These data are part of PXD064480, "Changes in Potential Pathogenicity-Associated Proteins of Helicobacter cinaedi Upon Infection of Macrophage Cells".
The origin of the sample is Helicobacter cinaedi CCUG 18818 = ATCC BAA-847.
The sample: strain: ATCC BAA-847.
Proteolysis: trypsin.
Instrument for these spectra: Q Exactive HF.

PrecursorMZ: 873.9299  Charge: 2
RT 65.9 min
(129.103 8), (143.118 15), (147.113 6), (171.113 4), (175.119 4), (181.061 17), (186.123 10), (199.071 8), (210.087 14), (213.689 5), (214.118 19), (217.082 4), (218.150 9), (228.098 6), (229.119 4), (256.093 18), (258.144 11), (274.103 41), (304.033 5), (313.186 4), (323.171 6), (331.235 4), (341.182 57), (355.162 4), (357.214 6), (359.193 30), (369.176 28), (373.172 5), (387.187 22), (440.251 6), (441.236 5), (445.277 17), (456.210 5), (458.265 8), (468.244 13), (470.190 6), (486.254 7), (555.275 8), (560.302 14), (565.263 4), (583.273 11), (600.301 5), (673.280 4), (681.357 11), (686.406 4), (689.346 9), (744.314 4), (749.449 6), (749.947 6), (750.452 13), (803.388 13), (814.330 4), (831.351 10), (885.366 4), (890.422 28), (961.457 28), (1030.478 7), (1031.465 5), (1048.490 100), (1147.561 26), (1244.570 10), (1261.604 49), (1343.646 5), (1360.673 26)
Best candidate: ESGIVNVSASNEDNLAK (confident)
Error: +1.2 ppm; Matched intensity: 74%; Bonds covered: 15 of 16; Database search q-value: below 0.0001; Taxon: Helicobacter cinaedi; Measured neutral mass: 1745.845 Da
Matched peaks:
* 147.113 = y1
* 218.150 = y2
* 331.235 = y3
* 445.277 = y4
* 560.302 = y5
* 689.346 = y6
* 803.388 = y7
* 890.422 = y8
* 961.457 = y9
* 1048.490 = y10
* 1147.561 = y11
* 1261.604 = y12
* 1360.673 = y13
* 217.082 = b2
* 274.103 = b3
* 387.187 = b4
* 486.254 = b5
* 600.301 = b6
* 129.103 = y1-H2O
* 1030.478 = y10-H2O
* 1031.465 = y10-NH3
* 1244.570 = y12-NH3
* 1343.646 = y13-NH3
* 199.071 = b2-H2O
* 256.093 = b3-H2O
* 369.176 = b4-H2O
* 468.244 = b5-H2O
* 583.273 = b6-NH3
* 681.357 = b7-H2O
* 359.193 = a4
* 143.118 = GI-CO internal
* 171.113 = GI internal
* 186.123 = VN-CO internal
* 214.118 = VN internal
* 258.144 = SGI internal
* 313.186 = VNV internal
* 357.214 = SGIV internal